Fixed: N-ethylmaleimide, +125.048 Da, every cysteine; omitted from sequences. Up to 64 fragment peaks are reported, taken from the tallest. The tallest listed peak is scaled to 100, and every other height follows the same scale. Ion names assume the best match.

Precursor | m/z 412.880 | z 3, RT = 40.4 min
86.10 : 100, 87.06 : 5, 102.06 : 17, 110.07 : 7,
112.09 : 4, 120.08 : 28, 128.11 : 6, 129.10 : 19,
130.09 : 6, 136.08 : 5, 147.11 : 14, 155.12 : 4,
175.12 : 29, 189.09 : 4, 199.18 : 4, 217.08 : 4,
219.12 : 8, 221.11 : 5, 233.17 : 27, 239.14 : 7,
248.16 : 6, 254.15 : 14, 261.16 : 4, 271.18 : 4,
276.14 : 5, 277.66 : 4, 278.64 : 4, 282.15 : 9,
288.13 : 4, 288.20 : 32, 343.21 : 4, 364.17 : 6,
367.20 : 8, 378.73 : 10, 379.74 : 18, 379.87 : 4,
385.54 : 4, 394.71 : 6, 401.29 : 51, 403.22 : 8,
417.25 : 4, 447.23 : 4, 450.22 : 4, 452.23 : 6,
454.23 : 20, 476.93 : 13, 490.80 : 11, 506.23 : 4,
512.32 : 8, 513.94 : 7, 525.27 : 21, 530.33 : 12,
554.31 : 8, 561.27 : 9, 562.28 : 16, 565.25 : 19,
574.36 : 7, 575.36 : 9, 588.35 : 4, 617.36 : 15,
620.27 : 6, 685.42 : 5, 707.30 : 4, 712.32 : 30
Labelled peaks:
175.12,y1
288.20,y2
401.29,y3
530.33,y4
617.36,y5
276.14,b2
506.23,b4
620.27,b5
707.30,b6
271.18,y2-NH3
512.32,y4-H2O
86.10,imm(L/I)
87.06,imm(N)
102.06,imm(E)
112.09,imm(R-NH3)
Shortlist:
  M(+15.99)KETNSELLR (99%)
Modifications: oxidation on M1; Molecular formula: C50H89N15O19S; Backbone bonds with an ion: 7 of 9; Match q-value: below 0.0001; Measured neutral mass: 1235.618 Da

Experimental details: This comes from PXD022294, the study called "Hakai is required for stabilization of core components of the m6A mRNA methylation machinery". The sample was taken from Drosophila melanogaster. Sample conditions: strain: S2R+; material: cells; genotype: control knockdown (lacZ dsRNA). The enzyme used for digestion was trypsin. MS2 spectra: HCD, acquired on Q Exactive Plus.